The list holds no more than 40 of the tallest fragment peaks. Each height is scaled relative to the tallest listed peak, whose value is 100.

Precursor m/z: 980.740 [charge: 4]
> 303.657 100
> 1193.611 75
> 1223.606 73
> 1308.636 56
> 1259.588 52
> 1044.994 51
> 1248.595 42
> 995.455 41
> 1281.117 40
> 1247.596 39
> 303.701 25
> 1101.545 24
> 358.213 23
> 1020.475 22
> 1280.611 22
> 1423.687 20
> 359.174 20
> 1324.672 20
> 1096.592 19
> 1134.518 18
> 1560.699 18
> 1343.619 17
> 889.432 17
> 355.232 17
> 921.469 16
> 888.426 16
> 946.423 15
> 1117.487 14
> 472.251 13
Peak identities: 355.232 b3, 359.174 internal MNL, 472.251 internal INPF, 888.426 y15^2, 889.432 b7, 921.469 y7, 995.455 y17^2, 1020.475 b8, 1044.994 y18^2, 1101.545 y19^2, 1117.487 b9-NH3, 1134.518 b9, 1193.611 y10, 1223.606 y21^2, 1247.596 b10, 1248.595 b10 iso1, 1280.611 y22^2, 1281.117 y22^2 iso1, 1308.636 y11, 1423.687 y12, 1560.699 y13
Ranked matches:
1. LIQQYENMNLINPFIVVDTNHDN(+0.98)SGKNYLEQVR (confidence 0.85)
2. other (confidence 0.15)
PTMs: deamidation on N23; Intensity explained: 71%; Bond coverage: 16 of 32; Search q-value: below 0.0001; Organism: Streptococcus mutans

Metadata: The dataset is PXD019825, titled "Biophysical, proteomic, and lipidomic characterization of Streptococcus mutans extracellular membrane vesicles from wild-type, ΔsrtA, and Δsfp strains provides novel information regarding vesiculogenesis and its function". Organism: Streptococcus mutans serotype C. Digestion protease: trypsin. Measured on Q Exactive HF.